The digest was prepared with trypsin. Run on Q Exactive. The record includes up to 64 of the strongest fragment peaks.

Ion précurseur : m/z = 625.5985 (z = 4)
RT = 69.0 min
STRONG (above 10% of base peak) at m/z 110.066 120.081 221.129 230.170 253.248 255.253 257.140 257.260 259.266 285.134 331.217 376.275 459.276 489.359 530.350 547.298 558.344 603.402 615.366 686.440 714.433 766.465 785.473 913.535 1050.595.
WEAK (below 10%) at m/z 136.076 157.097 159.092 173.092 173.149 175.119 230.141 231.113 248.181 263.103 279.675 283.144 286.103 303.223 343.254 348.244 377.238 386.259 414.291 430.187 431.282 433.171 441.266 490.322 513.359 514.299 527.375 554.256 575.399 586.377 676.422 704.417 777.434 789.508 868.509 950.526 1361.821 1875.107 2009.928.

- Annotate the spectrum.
  376.275 [y1], 489.359 [y2], 603.402 [y3], 766.465 [y4], 913.535 [y5], 1050.595 [y6], 331.217 [b1], 459.276 [b2], 558.344 [b3], 615.366 [b4], 714.433 [b5], 785.473 [b6], 586.377 [y3-17], 441.266 [b2-18], 868.509 [b7-18], 303.223 [a1], 431.282 [a2], 530.350 [a3], 686.440 [a5], 157.097 [internal VG], 173.092 [internal AT], 257.140 [internal HF-28], 263.103 [internal FD], 285.134 [internal HF], 120.081 [F immonium], 136.076 [Y immonium], 230.170 [tag ion]

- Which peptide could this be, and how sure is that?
  1) [+229.1629]-TQVGVATFDSTIHFYNLK[+229.1629] (99%)

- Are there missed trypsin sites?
  No site was missed.

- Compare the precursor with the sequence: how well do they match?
  Against the calculated m/z of 625.5967, the error is +3.0 ppm.